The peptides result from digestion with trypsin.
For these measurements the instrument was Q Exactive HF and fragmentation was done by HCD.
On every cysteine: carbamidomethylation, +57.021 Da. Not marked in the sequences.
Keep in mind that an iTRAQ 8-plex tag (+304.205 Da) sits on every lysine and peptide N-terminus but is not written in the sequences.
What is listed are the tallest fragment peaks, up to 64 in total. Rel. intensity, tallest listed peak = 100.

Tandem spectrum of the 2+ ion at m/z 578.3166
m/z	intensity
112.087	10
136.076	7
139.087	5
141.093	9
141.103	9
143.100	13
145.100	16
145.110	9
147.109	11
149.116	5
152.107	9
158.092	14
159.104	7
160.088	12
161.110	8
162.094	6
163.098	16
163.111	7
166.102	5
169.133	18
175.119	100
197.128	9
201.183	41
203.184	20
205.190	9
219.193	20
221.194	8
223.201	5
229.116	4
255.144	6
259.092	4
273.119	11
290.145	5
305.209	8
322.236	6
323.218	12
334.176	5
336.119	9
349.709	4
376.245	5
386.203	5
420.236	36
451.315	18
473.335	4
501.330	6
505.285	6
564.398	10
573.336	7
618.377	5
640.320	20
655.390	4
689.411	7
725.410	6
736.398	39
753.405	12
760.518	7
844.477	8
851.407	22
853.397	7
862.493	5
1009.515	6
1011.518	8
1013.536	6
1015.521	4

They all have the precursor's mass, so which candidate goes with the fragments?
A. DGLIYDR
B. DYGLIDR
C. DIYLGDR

DYGLIDR, candidate B. How many b and y ions does each candidate match? 4 for A, 7 for B and 4 for C.

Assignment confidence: firm
Annotation: 175.119 y1 | 736.398 y6 | 420.236 b1 | 640.320 b3 | 158.092 y1-NH3 | 753.405 b4 | 273.119 y2-NH3 | 112.087 imm R-NH3 | 573.336 y5 | 136.076 imm Y | 725.410 a4 | 334.176 int. YGL | 386.203 y3-NH3 | 290.145 y2